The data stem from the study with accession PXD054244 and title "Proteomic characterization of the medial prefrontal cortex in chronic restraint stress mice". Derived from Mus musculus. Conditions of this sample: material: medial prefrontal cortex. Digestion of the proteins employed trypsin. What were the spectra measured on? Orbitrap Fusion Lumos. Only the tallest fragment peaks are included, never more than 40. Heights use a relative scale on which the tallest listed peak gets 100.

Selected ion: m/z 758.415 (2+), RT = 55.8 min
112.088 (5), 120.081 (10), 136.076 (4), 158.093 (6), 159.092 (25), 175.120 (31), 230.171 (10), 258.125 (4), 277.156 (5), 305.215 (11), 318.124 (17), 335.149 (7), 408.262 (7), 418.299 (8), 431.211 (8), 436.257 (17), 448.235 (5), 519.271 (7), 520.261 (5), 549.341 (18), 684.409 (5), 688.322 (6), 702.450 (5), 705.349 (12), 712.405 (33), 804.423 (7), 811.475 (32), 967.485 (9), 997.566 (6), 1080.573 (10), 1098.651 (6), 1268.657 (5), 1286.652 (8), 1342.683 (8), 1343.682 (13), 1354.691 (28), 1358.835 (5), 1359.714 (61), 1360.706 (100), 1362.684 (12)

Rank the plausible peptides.
[TMTpro]-MLYVWALC[Carbamidomethyl]R [99%]

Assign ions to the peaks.
b3 712.405
b4 811.475
y1 175.120
imm W 159.092
b2 549.341
y2-NH3 318.124
b1 436.257
y5 705.349
cleaved tag 305.215
y8 1080.573
y7 967.485
y3-NH3 431.211
a1 408.262
y6 804.423
y4 519.271
y2 335.149
y5-NH3 688.322
y1-NH3 158.093
y3 448.235
int LY 277.156
imm R-NH3 112.088
int YVWA 520.261
a3 684.409
int WA 258.125
imm Y 136.076